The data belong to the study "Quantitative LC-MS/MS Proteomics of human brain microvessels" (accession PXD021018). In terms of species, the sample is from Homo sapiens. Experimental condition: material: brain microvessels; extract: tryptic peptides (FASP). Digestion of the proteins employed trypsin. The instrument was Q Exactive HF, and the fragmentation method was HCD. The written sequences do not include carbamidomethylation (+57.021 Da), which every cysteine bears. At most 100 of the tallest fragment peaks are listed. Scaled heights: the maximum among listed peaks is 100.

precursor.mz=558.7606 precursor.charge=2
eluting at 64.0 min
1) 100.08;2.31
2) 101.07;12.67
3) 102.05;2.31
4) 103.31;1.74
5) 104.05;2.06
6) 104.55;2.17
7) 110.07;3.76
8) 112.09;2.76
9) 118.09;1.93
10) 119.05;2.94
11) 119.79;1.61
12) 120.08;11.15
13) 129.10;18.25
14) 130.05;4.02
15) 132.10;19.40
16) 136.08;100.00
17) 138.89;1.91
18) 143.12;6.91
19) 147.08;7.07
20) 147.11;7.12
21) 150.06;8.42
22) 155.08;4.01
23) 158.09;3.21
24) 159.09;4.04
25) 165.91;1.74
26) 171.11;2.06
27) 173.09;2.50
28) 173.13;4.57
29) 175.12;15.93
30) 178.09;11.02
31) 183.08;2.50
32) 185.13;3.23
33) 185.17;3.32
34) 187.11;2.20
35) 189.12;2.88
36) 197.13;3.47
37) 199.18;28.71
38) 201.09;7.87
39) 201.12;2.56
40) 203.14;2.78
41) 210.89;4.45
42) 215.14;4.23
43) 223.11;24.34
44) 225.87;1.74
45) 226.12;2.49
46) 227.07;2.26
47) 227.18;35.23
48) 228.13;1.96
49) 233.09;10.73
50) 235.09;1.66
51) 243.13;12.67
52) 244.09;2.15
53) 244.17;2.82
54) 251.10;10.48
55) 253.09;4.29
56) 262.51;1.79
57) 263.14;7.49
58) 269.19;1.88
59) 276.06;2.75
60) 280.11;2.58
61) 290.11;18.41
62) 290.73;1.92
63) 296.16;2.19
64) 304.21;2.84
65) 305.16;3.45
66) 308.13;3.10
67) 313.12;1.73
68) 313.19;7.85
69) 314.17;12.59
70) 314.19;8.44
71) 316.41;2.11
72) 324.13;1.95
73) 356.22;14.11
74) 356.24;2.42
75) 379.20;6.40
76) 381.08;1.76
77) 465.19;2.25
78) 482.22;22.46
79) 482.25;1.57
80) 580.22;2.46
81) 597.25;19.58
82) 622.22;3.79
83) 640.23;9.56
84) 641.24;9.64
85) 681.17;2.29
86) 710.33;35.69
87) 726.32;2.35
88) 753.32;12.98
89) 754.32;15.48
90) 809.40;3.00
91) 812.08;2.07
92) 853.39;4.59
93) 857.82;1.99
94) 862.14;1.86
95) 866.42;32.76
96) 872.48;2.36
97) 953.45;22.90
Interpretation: YSGVIDCFR, near certain, 99%
Formula: C49H73N13O15S
Theoretical neutral mass: 1115.5070 Da
Intensity explained: 45%
Backbone bonds with an ion: 7 of 8
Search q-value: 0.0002
Specificity: one end was not made by the enzyme
Residues whose order the peaks leave open: C7-F8
Fragment annotation:
ion	m/z
Imm-R-NH3	112.09
Imm-F	120.08
Imm-Y	136.08
y1-NH3+	158.09
y1+	175.12
a2+	223.11
b2-H2O+	233.09
b2+	251.10
int. DC	276.06
b3-H2O+	290.11
y2-NH3+	305.16
b3+	308.13
y3-NH3+	465.19
y3+	482.22
y4-NH3+	580.22
y4+	597.25
y5+	710.33
y6+	809.40
y7+	866.42
y8+	953.45